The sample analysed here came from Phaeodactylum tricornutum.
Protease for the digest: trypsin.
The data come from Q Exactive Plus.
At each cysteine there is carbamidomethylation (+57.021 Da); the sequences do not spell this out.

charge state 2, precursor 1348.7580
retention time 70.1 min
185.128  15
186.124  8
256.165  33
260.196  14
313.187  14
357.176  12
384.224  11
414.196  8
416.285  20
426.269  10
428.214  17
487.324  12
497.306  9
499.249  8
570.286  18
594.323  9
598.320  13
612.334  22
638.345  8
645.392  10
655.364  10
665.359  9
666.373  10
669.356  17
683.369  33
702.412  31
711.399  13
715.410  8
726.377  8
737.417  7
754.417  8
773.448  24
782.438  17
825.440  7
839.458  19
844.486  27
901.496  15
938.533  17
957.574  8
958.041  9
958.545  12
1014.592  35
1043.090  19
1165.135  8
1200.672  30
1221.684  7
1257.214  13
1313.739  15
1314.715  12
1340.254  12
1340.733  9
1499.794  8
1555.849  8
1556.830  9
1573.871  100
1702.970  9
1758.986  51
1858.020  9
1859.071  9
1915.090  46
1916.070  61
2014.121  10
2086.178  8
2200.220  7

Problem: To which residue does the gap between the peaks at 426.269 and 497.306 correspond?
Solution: Observed 71.037, residue mass 71.037, matched to alanine (A).

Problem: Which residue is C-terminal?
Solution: Lysine, K.

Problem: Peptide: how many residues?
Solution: Residues: 29.

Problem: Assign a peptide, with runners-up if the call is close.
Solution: ALALGADAVGVGKPYLWGLAAGGTAGVIK
P(correct): 0.99

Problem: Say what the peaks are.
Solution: 185.128 (b2); 186.124 (int GK); 256.165 (b3); 260.196 (y2); 313.187 (int ALGA); 357.176 (int LGAD); 416.285 (y4); 426.269 (b5); 487.324 (y5); 497.306 (b6); 594.323 (b7-H2O); 612.334 (b7); 645.392 (y7); 665.359 (b8-H2O); 683.369 (b8); 702.412 (y8); 773.448 (y9); 782.438 (b9); 839.458 (b10); 844.486 (y10); 938.533 (b11); 957.574 (y11); 958.041 (y20 2+); 958.545 (y20 2+ M+1); 1014.592 (y12); 1043.090 (y22 2+); 1200.672 (y13); 1313.739 (y14); 1340.254 (prec-NH3 2+); 1555.849 (y16-H2O); 1556.830 (y16-NH3); 1573.871 (y16); 1758.986 (y18); 1915.090 (y20); 2014.121 (y21); 2200.220 (y23)

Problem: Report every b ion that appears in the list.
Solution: b2, b3, b5, b6, b7, b8, b9, b10 and b11.

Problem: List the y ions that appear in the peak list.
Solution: y2, y4, y5, y7, y8, y9, y10, y11, y12, y13, y14, y16, y18, y20, y21, y22 and y23.

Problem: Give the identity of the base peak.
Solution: m/z 1573.871 is labelled y16, which refers to the last 16 residues (PYLWGLAAGGTAGVIK), charge 1+.

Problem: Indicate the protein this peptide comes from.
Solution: FMN hydroxy acid dehydrogenase domain-containing protein (PTTT1_LOCUS47036, A0A8J9SF58), residues 296 to 324.